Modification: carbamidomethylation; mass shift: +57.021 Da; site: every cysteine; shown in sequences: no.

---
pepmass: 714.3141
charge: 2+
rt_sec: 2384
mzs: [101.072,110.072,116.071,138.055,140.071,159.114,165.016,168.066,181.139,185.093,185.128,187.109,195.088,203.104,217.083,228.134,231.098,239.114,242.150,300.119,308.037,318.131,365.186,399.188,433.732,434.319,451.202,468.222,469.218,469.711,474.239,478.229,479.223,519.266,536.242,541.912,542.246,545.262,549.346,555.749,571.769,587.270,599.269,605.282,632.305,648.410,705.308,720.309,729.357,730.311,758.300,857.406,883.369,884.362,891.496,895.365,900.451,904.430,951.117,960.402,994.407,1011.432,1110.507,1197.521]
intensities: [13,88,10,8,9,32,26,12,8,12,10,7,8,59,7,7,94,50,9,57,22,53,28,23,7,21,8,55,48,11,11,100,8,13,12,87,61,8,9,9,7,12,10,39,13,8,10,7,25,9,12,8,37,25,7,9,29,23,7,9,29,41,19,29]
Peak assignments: 101.072 (Imm-Q) | 110.072 (Imm-H) | 159.114 (int. SV-CO) | 187.109 (int. SV) | 203.104 (a2) | 217.083 (int. ES) | 228.134 (int. VQ) | 231.098 (b2) | 239.114 (y2-H2O) | 300.119 (b3-H2O) | 318.131 (b3) | 399.188 (b4-H2O) | 451.202 (y4-NH3) | 468.222 (y4) | 478.229 (int. SVQY) | 545.262 (b5) | 555.749 (y9++) | 587.270 (y5-H2O) | 599.269 (y10++) | 605.282 (y5) | 705.308 (p-H2O++) | 720.309 (y6) | 883.369 (y7) | 960.402 (b8) | 994.407 (y8-NH3) | 1011.432 (y8) | 1110.507 (y9) | 1197.521 (y10)
Top hit: TESVQYDHPNHT (prob. 99%)
Mods: none | Elemental formula: C60H86N18O23 | Protein match: Nucleolar protein 12 (NOL12, Q9UGY1) | Position in protein: 93-104 | Organism: Homo sapiens | Precursor neutral mass: 1426.614 Da | Order not shown by the fragments: T1-E2, P9-T12

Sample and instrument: Taxonomy: Homo sapiens. Ions fragmented via HCD.